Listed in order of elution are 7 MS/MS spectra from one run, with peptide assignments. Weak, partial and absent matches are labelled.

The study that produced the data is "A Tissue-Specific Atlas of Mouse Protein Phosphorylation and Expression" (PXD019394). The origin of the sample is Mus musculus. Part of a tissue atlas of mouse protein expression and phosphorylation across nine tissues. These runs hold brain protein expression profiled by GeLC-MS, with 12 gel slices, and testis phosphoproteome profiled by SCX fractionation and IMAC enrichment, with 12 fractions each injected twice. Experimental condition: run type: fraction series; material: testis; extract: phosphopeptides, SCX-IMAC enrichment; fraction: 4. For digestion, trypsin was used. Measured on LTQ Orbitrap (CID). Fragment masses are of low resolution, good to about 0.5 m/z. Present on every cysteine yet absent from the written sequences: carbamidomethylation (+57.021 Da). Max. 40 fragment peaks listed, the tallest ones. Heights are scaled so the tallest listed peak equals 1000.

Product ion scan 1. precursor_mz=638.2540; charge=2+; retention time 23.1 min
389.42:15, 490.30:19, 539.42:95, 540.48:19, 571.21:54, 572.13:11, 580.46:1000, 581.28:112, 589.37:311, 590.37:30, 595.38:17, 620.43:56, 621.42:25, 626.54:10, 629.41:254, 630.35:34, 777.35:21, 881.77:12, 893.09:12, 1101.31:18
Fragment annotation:
- 539.42: y9^2+
- 589.37: precursor-H3PO4^2+
- 629.41: precursor-H2O^2+
- 1101.31: b10
Rank 1: [Gln->pyro-Glu]-QSPSSS[Phospho]PTHER [about even, 55%] or [Gln->pyro-Glu]-QSPSSSPT[Phospho]HER [less likely, 20%] or [Gln->pyro-Glu]-QSPSS[Phospho]SPTHER [less likely, 10%]

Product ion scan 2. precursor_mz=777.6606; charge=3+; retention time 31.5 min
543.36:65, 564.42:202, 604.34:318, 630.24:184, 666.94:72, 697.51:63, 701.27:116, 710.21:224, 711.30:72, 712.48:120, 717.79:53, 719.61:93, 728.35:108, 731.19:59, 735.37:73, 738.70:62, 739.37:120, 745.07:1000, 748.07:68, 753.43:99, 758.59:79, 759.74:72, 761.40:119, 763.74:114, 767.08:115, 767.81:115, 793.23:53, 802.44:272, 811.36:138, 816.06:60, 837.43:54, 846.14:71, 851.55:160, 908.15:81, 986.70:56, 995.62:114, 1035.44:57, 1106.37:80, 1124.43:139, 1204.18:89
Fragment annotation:
- 543.36: y5
- 564.42: y11^2+
- 630.24: y6
- 666.94: b12-H3PO4^2+
- 701.27: y7
- 710.21: a6
- 712.48: y13^2+
- 731.19: b13-H3PO4^2+
- 738.70: y14-H2O^2+
- 745.07: precursor-H3PO4^3+
- 767.08: b14-H3PO4^2+
- 802.44: b15-H3PO4^2+
- 846.14: b16-H3PO4^2+
- 851.55: b15^2+
- 908.15: b8
- 995.62: b19-H3PO4^2+
- 1035.44: b19-H2O^2+
- 1106.37: b10-H3PO4
- 1204.18: b10
Rank 1: SS[Phospho]PKEEVAS[Phospho]EPEEAASPTTPK [more likely than not, 65%] or SS[Phospho]PKEEVASEPEEAAS[Phospho]PTTPK [less likely, 15%] or S[Phospho]SPKEEVAS[Phospho]EPEEAASPTTPK [less likely, 10%]

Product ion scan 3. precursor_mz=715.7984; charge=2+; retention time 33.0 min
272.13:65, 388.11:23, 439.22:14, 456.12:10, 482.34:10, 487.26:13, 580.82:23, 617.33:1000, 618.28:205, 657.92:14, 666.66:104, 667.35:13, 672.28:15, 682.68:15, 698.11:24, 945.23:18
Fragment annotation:
- 388.11: y4
- 487.26: y5
- 580.82: y11-H3PO4^2+
- 666.66: precursor-H3PO4^2+
- 698.11: b6-H2O
Rank 1: TAS[Phospho]CSELDVGPSK [about even, 50%] or TASCS[Phospho]ELDVGPSK [less likely, 35%]

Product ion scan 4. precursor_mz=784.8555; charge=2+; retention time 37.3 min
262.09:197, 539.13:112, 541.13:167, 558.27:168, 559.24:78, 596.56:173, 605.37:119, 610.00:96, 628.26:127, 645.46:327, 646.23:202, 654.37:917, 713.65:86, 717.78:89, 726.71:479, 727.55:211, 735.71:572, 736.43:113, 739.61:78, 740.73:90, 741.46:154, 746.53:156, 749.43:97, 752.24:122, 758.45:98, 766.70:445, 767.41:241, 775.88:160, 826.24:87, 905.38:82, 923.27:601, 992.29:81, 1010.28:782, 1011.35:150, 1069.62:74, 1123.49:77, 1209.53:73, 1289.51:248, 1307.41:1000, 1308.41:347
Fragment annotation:
- 262.09: b2
- 541.13: b5-H2O
- 558.27: y5
- 605.37: y12-H3PO4^2+
- 628.26: b6-H2O or y6-NH3
- 645.46: y6
- 654.37: y12^2+
- 735.71: precursor-H3PO4^2+
- 775.88: precursor-H2O^2+
- 826.24: y7 or b8-H3PO4
- 905.38: y8-H2O
- 923.27: y8
- 992.29: y9-H2O
- 1010.28: y9
- 1209.53: y12-H3PO4
- 1289.51: y12-H2O
- 1307.41: y12
Rank 1: TCPSLSPT[Phospho]SPLSNK [about even, 50%] or TCPSLSPTS[Phospho]PLSNK [about even, 45%]

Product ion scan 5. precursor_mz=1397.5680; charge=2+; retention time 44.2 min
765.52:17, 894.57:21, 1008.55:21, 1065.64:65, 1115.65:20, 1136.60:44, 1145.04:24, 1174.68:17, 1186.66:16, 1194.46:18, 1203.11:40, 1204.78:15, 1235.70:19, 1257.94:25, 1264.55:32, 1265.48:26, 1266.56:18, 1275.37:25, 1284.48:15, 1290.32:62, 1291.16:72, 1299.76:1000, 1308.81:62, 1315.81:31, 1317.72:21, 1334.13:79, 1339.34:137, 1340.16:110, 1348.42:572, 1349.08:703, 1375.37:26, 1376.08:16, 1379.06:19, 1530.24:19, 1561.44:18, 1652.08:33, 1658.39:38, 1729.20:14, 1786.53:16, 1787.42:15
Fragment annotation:
- 765.52: y7
- 894.57: y8
- 1008.55: y9
- 1065.64: y10
- 1136.60: y11
- 1203.11: y21-H3PO4^2+
- 1264.55: y12
- 1265.48: y12 isotope
- 1348.42: precursor-H3PO4^2+
- 1652.08: y15
- 1658.39: b13
Rank 1: GAYCDLS[Phospho]S[Phospho]EEEEKAGNESLGVVYK [more likely than not, 80%] or GAY[Phospho]CDLSS[Phospho]EEEEKAGNESLGVVYK [less likely, 10%] or GAY[Phospho]CDLS[Phospho]SEEEEKAGNESLGVVYK [less likely, 10%]

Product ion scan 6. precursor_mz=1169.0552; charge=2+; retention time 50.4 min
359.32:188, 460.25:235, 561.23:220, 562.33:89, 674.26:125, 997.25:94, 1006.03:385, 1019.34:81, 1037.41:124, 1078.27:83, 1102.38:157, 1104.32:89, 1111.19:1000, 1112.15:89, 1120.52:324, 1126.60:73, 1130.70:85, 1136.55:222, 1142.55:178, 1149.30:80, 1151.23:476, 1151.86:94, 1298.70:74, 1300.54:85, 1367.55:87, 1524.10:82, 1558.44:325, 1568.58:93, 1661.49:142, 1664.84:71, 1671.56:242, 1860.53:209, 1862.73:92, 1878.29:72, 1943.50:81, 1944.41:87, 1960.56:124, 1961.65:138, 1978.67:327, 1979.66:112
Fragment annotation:
- 359.32: y3
- 460.25: y4
- 561.23: y5
- 562.33: y5 isotope
- 674.26: y6
- 1006.03: y18^2+
- 1019.34: b10-H2O
- 1037.41: b10
- 1120.52: precursor-H3PO4^2+
- 1300.54: y11
- 1558.44: y14
- 1671.56: y15
- 1860.53: b17-NH3
- 1978.67: b18
- 1979.66: b18 isotope
Rank 1: LVNPLELGNSSS[Phospho]QDEITTPSR [about even, 55%] or LVNPLELGNSS[Phospho]SQDEITTPSR [less likely, 30%]

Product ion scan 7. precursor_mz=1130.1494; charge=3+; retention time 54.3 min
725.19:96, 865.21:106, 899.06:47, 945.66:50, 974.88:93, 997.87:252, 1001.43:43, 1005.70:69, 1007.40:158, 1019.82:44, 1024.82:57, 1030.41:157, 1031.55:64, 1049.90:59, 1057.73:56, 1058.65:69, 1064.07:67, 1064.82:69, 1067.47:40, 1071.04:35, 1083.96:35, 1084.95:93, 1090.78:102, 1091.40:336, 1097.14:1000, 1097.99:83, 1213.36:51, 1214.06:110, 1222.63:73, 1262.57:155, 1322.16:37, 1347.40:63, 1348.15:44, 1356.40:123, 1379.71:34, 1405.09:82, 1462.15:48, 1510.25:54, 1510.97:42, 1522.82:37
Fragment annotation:
- 865.21: b7 or b17-H3PO4^2+
- 1007.40: b20-H3PO4^2+
- 1067.47: y22-H2O^2+
- 1097.14: precursor-H3PO4^3+
- 1214.06: y24^2+
- 1262.57: y25^2+
- 1379.71: b12
- 1522.82: b29^2+
Rank 1: RSDS[Phospho]PEIPFQAATGSSDGLDSSSSGNS[Phospho]FVGLR [less likely, 10%] or RSDS[Phospho]PEIPFQAATGSSDGLDSSSS[Phospho]GNSFVGLR [less likely, 10%] or RSDS[Phospho]PEIPFQAATGSSDGLDSSS[Phospho]SGNSFVGLR [less likely, 5%] or RSDS[Phospho]PEIPFQAATGSSDGLDS[Phospho]SSSGNSFVGLR [less likely, 5%]